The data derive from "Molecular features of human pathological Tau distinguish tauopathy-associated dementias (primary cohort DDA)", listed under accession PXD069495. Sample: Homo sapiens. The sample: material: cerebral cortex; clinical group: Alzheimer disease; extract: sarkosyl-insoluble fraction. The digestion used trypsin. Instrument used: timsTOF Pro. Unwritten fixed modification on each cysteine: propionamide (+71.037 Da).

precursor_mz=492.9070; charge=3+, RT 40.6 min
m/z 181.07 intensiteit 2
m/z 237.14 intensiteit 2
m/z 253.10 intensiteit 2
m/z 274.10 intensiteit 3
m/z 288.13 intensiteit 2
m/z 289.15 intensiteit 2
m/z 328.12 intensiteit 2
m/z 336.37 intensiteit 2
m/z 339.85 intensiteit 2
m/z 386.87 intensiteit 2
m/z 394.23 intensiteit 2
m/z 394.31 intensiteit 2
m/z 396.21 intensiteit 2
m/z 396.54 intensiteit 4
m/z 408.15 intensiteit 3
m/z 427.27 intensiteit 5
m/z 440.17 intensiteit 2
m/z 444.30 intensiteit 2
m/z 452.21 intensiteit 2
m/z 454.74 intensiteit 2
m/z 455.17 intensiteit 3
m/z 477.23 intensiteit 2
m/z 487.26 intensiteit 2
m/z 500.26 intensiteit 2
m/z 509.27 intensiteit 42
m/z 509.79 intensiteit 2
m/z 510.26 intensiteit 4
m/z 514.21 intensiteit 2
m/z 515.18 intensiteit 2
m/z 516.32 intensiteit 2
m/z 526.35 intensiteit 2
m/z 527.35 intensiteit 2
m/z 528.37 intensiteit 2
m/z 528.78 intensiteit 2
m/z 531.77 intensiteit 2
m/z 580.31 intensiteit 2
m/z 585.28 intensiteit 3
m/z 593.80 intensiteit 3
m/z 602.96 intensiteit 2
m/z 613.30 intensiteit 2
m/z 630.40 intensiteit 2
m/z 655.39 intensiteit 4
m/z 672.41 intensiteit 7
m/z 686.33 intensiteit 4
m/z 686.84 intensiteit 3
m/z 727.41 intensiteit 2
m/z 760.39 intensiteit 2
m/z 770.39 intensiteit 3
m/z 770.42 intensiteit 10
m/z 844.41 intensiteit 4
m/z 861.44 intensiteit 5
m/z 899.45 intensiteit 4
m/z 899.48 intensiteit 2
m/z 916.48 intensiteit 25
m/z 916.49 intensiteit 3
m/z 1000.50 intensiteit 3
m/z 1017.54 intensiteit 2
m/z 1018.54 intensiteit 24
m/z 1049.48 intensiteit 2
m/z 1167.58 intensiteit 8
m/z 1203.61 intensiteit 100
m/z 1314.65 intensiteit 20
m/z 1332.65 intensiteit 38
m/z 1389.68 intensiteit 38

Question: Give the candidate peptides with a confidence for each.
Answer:
  SGEWTEDEVLRR, 99%

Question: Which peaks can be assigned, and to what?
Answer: b3 274.10; WT internal 288.13; y6++ 394.23; y3-NH3 427.27; y3 444.30; y8-H2O++ 500.26; y8++ 509.27; y4-NH3 526.35; y9-NH3++ 593.80; y5-NH3 655.39; y5 672.41; y11-H2O++ 686.33; y6-NH3 770.42; y7-NH3 899.45; y7 916.48; y8-NH3 1000.50; y8 1017.54; y9 1203.61; y10-H2O 1314.65; y10 1332.65; y11 1389.68